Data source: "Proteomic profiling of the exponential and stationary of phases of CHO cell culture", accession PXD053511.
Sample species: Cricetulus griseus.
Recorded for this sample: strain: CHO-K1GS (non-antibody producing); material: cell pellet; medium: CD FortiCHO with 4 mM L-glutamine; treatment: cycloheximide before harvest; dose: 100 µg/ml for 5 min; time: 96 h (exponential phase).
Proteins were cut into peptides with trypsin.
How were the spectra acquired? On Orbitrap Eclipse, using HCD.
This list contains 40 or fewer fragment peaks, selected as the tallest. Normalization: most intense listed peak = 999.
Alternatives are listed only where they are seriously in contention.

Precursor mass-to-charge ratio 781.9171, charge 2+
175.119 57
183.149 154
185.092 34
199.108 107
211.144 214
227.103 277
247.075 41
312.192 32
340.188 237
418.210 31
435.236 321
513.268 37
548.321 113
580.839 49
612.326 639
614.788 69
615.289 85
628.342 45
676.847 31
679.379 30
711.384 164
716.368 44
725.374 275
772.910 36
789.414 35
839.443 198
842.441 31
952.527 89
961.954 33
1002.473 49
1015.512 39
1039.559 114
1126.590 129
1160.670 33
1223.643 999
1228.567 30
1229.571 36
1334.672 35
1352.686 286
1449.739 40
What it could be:
* LPEPSSLQYLPYR (99%)
Mass error: +3.6 ppm
Annotation: 175.119 [y1], 435.236 [y3], 548.321 [y4], 711.384 [y5], 839.443 [y6], 952.527 [y7], 1039.559 [y8], 1126.590 [y9], 1223.643 [y10], 612.326 [y10++], 1352.686 [y11], 676.847 [y11++], 1449.739 [y12], 725.374 [y12++], 211.144 [b2], 340.188 [b3], 1015.512 [b9], 418.210 [y3-NH3], 1334.672 [y11-H2O], 716.368 [y12-H2O++], 183.149 [a2], 312.192 [a3], 772.910 [p-H2O++], 185.092 [PS internal], 199.108 [PE-CO internal], 227.103 [PE internal], 513.268 [PSSLQ internal]
Likely co-fragmented peptide: MDSPEC[Carbamidomethyl]YFNSLAK, 2+, precursor 781.34. Ions: 247.075 [b2], 679.379 [y6], 842.441 [y7], 1002.473 [y8], 1228.567 [y10]